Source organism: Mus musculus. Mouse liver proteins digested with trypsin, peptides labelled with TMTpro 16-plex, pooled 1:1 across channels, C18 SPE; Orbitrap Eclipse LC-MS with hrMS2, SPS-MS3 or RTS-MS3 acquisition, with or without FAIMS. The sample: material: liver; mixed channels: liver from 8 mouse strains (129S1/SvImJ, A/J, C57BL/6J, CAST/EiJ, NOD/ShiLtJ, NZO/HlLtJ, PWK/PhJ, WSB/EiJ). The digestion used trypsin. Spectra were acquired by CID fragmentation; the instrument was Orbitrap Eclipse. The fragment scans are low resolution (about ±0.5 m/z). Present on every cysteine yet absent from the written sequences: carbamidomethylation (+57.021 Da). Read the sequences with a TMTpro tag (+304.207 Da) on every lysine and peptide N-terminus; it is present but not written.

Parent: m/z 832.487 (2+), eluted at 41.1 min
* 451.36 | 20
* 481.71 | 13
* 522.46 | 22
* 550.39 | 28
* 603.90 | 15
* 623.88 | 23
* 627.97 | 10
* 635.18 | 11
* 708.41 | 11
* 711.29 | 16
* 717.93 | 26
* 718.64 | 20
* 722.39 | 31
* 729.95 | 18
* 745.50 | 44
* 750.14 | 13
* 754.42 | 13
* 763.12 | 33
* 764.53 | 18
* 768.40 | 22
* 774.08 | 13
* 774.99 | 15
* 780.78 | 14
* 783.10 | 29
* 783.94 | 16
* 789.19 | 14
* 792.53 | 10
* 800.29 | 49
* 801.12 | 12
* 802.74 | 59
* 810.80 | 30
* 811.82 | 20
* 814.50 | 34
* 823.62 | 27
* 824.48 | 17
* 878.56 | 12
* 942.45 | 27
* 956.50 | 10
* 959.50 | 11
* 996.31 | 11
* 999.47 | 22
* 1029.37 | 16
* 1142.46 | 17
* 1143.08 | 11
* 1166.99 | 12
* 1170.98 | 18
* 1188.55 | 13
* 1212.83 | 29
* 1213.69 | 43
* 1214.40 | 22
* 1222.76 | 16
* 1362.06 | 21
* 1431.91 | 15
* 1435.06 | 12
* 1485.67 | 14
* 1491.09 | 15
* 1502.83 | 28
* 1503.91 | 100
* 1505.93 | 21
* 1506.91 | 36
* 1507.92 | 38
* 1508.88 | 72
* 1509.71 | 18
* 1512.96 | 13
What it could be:
1. FGGRPHWAK	95%
Molecular formula: C66[13C]14H120N18[15N]4O16 | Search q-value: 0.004 | Protein: L-gulonolactone oxidase (Gulo, P58710) | Residues: 390-398 | Taxon: Mus musculus | Order taken from the database: G2-R4, P5-H6
Annotation:
1213.69,b8
722.39,b4
1212.83,y8
942.45,y5
823.62,precursor-H2O 2+
522.46,y2
451.36,y1
1142.46,b7
708.41,y3
956.50,b6